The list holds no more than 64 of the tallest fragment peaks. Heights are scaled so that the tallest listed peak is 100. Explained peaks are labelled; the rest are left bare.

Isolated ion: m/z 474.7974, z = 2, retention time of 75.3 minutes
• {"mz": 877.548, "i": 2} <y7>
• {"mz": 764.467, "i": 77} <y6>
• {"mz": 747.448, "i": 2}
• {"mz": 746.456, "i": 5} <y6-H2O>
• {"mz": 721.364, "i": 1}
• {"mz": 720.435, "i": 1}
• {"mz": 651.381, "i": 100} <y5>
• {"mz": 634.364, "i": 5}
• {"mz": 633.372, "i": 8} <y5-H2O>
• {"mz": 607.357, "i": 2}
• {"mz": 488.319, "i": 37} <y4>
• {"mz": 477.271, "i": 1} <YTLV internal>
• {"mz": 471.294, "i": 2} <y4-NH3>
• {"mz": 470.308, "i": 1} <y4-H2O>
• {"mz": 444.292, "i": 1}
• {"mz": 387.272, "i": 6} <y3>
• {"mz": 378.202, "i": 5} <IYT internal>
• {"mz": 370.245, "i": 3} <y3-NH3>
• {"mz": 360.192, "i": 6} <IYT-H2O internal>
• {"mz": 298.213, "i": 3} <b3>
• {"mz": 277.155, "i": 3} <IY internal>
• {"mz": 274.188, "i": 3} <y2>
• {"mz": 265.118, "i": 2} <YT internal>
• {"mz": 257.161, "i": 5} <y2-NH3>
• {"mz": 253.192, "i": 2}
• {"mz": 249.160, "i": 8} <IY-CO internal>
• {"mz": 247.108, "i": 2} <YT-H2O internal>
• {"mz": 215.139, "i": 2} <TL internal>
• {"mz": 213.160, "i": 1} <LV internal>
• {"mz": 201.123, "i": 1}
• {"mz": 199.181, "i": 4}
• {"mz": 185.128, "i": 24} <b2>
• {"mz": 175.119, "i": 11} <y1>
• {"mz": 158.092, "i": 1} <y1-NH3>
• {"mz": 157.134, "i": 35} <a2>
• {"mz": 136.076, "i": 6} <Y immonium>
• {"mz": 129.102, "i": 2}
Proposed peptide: ALIYTLVR [99%]
Chemical formula: C45H77N11O11
Error: -0.2 ppm
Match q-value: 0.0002
Precursor neutral mass: 947.580 Da
Stretches of unproven order: none

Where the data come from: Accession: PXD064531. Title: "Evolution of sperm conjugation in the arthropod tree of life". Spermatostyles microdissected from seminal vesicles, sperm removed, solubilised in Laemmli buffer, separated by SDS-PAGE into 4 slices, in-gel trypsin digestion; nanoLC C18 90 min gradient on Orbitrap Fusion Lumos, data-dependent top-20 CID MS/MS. Sample conditions: organism: Cuerna striata; material: spermatostyles (pooled from several males); extract: SDS-PAGE gel slice, in-gel tryptic digest; fraction: gel slice 3. The digest was prepared with trypsin. Measured on Orbitrap Fusion Lumos.